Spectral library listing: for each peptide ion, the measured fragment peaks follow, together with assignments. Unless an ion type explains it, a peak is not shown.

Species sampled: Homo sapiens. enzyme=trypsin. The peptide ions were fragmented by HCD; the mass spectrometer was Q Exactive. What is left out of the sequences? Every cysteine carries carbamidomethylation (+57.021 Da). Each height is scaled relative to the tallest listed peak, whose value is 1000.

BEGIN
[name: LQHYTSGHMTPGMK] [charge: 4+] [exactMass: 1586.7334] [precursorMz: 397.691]
         m/z  intensidade   atribuição
--------------------------------------
      129.10          795      y_1-H2O
      130.09          457      y_1-NH3
      136.08         1000   immonium Y
      147.11          571          y_1
      278.15          114          y_2
      286.12           78 internal-PGM
      335.18          158          y_3
      379.21          143          b_3
      401.19          110        y_7^2
      432.23          653          y_4
      462.72          174        b_8^2
      473.22           89        y_9^2
      481.22          190       b_13^3
      523.74          142       y_10^2
      533.28          185          y_5
      605.28          135       y_11^2
      664.32          180          y_6
END
Chance of being right: 99%